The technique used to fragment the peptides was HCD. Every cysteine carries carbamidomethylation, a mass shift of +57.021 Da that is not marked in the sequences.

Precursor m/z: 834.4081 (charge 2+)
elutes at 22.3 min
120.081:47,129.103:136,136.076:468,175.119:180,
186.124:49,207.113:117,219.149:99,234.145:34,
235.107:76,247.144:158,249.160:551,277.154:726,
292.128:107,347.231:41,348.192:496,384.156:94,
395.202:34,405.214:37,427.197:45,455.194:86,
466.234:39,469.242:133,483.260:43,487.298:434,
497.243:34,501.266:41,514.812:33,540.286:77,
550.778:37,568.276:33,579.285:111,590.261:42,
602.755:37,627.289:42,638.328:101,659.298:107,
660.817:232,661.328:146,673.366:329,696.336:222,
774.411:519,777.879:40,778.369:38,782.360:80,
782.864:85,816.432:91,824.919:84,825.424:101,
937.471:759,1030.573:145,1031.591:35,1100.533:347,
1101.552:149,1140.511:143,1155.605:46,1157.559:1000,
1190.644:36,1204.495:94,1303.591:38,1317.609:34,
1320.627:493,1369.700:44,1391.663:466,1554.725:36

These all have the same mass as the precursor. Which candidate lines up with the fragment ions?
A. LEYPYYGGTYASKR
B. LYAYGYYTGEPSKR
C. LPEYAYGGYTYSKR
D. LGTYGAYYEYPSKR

B fits best. Matched b and y ions per candidate: 3 for A, 18 for B, 4 for C and 4 for D.

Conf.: very strong, 99%
Ion assignments: 175.119 -> y1 +R, 487.298 -> y4 +PSK, 673.366 -> y6 +GE, 774.411 -> y7 +T, 937.471 -> y8 +Y, 469.242 -> y8^2, 1100.533 -> y9 +Y, 550.778 -> y9^2, 1157.559 -> y10 +G, 579.285 -> y10^2, 1320.627 -> y11 +Y, 660.817 -> y11^2, 1391.663 -> y12 +A, 696.336 -> y12^2, 1554.725 -> y13 +Y, 277.154 -> b2 +LY, 348.192 -> b3 +A, 568.276 -> b5 +YG, 1303.591 -> y11-NH3, 249.160 -> a2, 540.286 -> a5, 207.113 -> internal YA-CO, 235.107 -> internal YA, 292.128 -> internal AYG, 384.156 -> internal YGY, 455.194 -> internal YAYG, 136.076 -> imm(Y)